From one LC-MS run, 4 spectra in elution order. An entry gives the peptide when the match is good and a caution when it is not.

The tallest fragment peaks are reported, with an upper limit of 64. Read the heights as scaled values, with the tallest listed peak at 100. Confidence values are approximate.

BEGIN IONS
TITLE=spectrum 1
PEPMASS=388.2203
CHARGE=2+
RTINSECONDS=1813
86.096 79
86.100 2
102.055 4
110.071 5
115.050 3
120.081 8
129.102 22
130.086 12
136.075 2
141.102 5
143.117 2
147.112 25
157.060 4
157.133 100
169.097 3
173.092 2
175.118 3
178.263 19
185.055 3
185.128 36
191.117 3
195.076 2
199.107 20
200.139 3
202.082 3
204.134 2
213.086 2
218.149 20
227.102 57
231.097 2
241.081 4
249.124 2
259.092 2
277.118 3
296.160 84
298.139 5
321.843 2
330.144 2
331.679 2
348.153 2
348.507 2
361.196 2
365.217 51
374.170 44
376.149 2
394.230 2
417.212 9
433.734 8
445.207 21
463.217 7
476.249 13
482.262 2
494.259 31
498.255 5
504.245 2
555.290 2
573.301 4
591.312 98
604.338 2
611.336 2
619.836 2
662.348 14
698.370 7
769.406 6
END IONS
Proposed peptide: LAPEFAK
Conf.: 95%
Close rivals: none found
Peak identities: 157.13 (a2) | 591.31 (y5) | 296.16 (y5^2) | 86.10 (imm(L/I)) | 227.10 (int(PE)) | 365.22 (y3) | 374.17 (int(PEF)) | 185.13 (b2) | 494.26 (y4) | 147.11 (y1) | 129.10 (y1-H2O) | 445.21 (int(APEF)) | 199.11 (int(PE-CO)) | 218.15 (y2) | 662.35 (y6) | 476.25 (y4-H2O) | 130.09 (y1-NH3) | 120.08 (imm(F)) | 141.10 (int(AP-CO)) | 298.14 (int(APE)) | 102.06 (imm(E)) | 573.30 (y5-H2O) | 200.14 (y2-H2O) | 169.10 (int(AP)) | 277.12 (int(EF)) | 249.12 (int(EF-CO)) | 348.15 (int(EFA)) | 330.14 (int(EFA-H2O)) | 331.68 (y6^2)
Likely interfering peptide: SNPPASIHWR/3 at m/z 388.87, with 175.12 (y1) | 202.08 (b2) | 361.20 (y2) | 498.26 (y3) | 611.34 (y4) | 698.37 (y5) | 769.41 (y6)

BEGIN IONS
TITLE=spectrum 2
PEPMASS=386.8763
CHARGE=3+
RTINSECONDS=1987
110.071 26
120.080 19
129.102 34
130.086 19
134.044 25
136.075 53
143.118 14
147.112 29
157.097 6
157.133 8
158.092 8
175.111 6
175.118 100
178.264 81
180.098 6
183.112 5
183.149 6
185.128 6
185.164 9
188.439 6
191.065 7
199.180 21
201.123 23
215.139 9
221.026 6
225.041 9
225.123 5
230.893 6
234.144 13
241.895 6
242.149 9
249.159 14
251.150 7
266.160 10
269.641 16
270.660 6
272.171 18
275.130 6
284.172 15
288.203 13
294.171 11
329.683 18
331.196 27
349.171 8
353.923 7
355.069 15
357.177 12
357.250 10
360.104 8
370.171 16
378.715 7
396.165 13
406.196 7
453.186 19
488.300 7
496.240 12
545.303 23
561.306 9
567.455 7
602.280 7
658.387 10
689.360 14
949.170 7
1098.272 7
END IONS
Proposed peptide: KKEPDDIWK
Conf.: 60%
Close rivals: none found
Peak identities: 129.10 (b2^2) | 147.11 (y1) | 130.09 (y1-NH3) | 357.18 (b6^2) | 242.15 (b4^2) | 561.31 (y4)

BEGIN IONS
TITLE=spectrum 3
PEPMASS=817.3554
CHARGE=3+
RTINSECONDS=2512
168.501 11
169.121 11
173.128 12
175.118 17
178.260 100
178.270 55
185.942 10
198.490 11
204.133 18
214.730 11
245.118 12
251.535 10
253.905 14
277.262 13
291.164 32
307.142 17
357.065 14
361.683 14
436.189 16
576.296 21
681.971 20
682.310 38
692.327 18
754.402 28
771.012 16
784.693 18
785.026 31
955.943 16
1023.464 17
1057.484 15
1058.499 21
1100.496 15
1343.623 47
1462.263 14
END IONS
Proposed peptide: none found

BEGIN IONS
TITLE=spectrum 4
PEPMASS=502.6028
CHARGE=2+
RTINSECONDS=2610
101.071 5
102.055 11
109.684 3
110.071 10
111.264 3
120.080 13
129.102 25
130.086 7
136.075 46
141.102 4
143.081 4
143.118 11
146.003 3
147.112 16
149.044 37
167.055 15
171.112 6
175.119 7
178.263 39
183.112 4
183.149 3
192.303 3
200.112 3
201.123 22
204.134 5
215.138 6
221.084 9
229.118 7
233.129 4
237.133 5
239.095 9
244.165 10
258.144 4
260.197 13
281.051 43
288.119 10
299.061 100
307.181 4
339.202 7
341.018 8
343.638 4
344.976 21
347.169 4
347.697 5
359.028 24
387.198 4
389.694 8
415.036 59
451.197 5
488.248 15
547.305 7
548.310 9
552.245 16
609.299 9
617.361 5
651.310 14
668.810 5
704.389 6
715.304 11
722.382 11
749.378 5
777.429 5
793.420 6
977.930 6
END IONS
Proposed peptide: no confident match
Seems to contain ions of: DIVHSGLAYTM[Oxidation]ER/3 at m/z 503.24, with 175.12 (y1) | 229.12 (b2) | 451.20 (y3) | 552.25 (y4) | 609.30 (b6) | 715.30 (y5) | 722.38 (b7) | 793.42 (b8)

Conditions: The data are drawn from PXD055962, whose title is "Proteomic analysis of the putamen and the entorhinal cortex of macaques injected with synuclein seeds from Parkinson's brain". Putamen and entorhinal cortex patches lysed in RIPA; 5 µg protein short SDS-PAGE, in-gel trypsin digestion, peptide extraction; label-free LC-MS/MS on Orbitrap Fusion Lumos. Experimental condition: organism: Papio (baboon). Proteolysis: trypsin. For these measurements the instrument was Orbitrap Fusion Lumos and fragmentation was done by HCD.